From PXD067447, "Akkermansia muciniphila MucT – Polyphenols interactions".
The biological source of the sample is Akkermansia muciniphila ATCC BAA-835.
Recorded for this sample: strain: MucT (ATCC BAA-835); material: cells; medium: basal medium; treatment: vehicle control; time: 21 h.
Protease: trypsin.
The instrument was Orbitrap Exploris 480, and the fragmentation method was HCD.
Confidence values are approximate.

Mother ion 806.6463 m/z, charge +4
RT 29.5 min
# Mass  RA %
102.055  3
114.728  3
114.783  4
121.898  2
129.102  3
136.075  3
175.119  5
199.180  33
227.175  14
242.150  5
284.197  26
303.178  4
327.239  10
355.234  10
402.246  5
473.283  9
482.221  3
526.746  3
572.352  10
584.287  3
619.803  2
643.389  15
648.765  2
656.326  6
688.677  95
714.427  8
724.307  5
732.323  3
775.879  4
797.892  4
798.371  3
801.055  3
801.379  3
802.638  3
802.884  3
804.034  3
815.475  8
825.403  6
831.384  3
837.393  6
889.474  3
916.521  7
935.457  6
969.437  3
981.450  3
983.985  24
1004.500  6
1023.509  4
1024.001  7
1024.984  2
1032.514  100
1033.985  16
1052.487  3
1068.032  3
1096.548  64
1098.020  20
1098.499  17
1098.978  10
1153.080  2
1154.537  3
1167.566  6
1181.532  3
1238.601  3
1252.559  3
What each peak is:
- y1, 175.119
- y3, 303.178
- y4, 402.246
- y5, 473.283
- y6, 572.352
- y7, 643.389
- y8, 714.427
- y9, 815.475
- y10, 916.521
- b13(2+), 648.765
- b19(2+), 969.437
- b21(3+), 732.323
- b22(2+), 1154.537
- b24(3+), 837.393
- imm E, 102.055
- imm Y, 136.075
Peptide matches:
#1 MDGYRESGSAGNAGLKVEDQELTTAAVAVGAR 0.90
Monoisotopic mass: 3222.5575 Da; Mass error: -0.4 ppm; Share of listed intensity explained: 14%; Backbone bonds with an ion: 12 of 31; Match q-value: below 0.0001; Protein's organism: Akkermansia muciniphila; Neutral mass: 3222.556 Da; Order not shown by the fragments: M1-A13, G14-D19, Q20-E21, G30-A31
Further peaks fit a co-eluting peptide: RYCDSVISGAEAYDDEASKALR (3+, m/z 807.04): b6 724.307, y8 889.474, b9 981.450, y9 1004.500, b10 1052.487, y10 1167.566, b11 1181.532, y11 1238.601, b12 1252.559